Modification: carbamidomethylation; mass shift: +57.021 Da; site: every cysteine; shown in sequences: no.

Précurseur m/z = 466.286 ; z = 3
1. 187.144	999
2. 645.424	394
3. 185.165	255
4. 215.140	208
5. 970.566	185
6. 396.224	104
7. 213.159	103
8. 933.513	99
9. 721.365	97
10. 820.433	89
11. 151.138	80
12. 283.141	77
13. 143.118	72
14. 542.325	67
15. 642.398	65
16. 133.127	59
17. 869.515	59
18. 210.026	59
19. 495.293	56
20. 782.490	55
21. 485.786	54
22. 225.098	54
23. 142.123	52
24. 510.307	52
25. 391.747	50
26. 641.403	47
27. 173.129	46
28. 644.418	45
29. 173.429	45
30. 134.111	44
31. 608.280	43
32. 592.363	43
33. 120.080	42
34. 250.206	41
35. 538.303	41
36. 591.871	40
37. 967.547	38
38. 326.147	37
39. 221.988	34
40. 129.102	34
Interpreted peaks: 133.13 y1-18, 134.11 y1-17, 151.14 y1, 185.17 int IV-28, 187.14 a2, 213.16 int IV, 215.14 b2, 225.10 int SH, 250.21 y2, 283.14 int PGQ, 326.15 int TSH, 391.75 y7^2+, 396.22 int PGQI, 485.79 y9^2+, 495.29 int PGQIV, 542.33 y10^2+, 591.87 y11^2+, 645.42 y6, 782.49 y7, 869.52 y8, 970.57 y9
Proposed sequence: TIVITSHPGQIVK(+4) - 0.99
Modifications: a SILAC label on K13 | Monoisotopic mass: 1395.8388 Da | Matched intensity: 74% | Bond coverage: 8 of 12 | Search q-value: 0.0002 | Stretches of unproven order: T1-I2, P8-I11

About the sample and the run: Sample origin: Homo sapiens. Conditions of this sample: strain: HEK293T; material: cells; extract: FLAG pull-down of PP7-tagged RNA. The digest was prepared with trypsin. The peptide ions were fragmented by HCD; the mass spectrometer was Orbitrap Fusion.